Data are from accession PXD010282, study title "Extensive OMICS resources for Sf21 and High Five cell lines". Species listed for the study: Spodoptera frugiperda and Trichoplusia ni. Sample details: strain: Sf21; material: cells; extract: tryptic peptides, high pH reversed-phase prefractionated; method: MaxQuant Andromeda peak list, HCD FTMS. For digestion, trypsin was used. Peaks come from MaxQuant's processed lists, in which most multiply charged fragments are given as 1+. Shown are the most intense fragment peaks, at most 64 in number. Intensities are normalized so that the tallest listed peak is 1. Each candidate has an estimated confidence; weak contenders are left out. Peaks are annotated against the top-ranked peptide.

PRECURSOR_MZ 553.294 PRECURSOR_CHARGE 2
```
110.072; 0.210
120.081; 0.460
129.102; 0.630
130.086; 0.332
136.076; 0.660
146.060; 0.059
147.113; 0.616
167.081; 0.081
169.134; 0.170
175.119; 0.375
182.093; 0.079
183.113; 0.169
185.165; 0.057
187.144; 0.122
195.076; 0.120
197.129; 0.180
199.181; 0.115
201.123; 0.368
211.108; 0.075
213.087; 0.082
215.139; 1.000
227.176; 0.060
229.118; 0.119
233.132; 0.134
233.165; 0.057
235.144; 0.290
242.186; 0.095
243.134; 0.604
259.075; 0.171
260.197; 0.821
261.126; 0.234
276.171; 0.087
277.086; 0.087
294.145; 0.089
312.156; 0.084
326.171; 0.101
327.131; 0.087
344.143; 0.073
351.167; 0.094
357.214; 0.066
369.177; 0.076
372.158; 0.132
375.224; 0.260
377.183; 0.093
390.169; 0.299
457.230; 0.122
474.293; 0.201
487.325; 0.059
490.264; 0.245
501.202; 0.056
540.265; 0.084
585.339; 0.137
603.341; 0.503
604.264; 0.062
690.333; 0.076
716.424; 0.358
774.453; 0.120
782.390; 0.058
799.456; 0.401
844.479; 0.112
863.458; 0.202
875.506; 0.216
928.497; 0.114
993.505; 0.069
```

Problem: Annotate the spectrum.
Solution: 147.11 y1 +K; 260.20 y2 +L; 375.22 y3 +D; 474.29 y4 +V; 603.34 y5 +E; 716.42 y6 +L; 863.46 y7 +M(+15.99); 243.13 b2 +LE; 390.17 b3 +M(+15.99); 129.10 y1-H2O; 130.09 y1-NH3; 242.19 y2-H2O; 357.21 y3-H2O; 799.46 y7-CH4SO; 928.50 y8-CH4SO; 326.17 b3-CH4SO; 372.16 b3-H2O; 782.39 b7-CH4SO; 215.14 a2; 201.12 internal-EV-CO; 211.11 internal-EV-H2O; 229.12 internal-EV; 233.13 internal-M(+15.99)L-CO; 259.08 internal-EM(+15.99)-H2O; 261.13 internal-M(+15.99)L; 277.09 internal-EM(+15.99); 344.14 internal-EVD; 457.23 internal-LEVD

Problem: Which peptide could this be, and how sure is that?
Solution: LEM(+15.99)LEVDLK
Estimated probability: 95%
Other contenders: none

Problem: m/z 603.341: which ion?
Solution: It is y5 at m/z 603.341: the last 5 residues (EVDLK), charge 1+.